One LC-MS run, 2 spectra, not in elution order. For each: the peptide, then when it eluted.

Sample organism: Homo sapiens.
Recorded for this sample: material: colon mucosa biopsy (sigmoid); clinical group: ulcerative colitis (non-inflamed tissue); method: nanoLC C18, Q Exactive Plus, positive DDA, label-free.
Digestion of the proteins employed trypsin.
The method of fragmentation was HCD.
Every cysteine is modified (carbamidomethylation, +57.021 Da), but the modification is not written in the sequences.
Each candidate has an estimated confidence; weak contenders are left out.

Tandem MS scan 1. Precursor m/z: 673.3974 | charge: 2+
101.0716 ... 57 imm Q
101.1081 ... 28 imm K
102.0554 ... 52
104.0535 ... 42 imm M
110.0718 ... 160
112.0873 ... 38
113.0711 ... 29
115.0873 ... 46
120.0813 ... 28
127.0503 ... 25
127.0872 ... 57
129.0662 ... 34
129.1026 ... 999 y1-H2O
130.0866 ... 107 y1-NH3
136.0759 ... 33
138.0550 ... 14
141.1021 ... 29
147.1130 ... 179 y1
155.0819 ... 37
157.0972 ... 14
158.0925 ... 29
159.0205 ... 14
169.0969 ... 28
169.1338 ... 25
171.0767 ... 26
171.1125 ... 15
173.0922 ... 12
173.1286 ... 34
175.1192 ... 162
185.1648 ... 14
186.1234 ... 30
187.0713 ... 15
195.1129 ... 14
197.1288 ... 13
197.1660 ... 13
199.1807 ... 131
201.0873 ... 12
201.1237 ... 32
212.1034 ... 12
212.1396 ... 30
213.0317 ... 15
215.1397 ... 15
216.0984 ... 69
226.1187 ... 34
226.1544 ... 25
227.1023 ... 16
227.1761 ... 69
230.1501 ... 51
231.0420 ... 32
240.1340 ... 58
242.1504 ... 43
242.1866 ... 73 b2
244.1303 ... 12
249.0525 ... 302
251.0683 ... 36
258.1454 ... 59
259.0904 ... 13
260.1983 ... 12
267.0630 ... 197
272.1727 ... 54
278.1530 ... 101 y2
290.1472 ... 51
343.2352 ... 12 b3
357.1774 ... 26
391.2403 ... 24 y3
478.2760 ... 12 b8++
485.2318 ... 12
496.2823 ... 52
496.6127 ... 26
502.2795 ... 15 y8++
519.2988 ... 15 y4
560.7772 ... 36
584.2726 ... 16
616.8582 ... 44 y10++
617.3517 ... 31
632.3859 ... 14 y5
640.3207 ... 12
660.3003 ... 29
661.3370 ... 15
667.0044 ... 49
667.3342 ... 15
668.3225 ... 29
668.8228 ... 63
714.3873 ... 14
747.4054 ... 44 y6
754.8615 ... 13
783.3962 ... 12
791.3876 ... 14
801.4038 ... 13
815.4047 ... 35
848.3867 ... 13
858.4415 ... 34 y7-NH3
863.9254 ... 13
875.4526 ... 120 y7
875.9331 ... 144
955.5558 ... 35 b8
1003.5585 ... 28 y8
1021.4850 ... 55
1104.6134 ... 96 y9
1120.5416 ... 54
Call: IKTKQDIQIMK, 99%
RT (min): 29.8

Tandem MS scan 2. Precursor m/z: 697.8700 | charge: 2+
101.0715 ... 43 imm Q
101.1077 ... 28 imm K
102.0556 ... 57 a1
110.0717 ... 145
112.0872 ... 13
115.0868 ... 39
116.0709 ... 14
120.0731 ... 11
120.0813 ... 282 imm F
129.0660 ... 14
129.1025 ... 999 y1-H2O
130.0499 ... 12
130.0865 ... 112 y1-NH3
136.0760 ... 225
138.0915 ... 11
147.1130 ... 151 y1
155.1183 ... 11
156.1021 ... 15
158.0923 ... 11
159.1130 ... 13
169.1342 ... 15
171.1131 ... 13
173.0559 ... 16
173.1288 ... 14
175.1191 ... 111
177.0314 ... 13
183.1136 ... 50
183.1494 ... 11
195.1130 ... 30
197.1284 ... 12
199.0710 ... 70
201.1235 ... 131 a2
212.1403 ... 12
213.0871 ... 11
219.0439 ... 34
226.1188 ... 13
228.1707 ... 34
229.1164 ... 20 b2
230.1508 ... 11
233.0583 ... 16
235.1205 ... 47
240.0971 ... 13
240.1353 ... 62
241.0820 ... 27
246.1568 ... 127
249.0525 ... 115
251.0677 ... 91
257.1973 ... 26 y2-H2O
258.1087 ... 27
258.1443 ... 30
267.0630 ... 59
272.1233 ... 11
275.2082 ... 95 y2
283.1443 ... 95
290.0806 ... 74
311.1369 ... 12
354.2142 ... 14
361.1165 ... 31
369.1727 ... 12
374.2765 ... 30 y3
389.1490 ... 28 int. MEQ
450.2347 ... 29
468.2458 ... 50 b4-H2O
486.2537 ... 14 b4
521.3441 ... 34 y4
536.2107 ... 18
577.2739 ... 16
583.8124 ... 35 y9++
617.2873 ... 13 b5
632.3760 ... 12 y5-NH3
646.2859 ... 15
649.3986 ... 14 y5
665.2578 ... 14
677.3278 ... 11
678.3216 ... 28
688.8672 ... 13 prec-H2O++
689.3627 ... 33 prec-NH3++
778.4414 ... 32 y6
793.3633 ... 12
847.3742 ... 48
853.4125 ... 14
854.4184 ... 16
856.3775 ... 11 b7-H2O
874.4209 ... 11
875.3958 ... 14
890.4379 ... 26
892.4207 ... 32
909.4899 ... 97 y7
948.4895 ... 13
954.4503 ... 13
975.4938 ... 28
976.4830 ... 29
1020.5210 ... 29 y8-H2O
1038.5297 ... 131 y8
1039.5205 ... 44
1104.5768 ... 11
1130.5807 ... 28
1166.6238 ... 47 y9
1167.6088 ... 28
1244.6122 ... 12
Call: EVKEMEQFVKK, 99%
RT (min): 38.5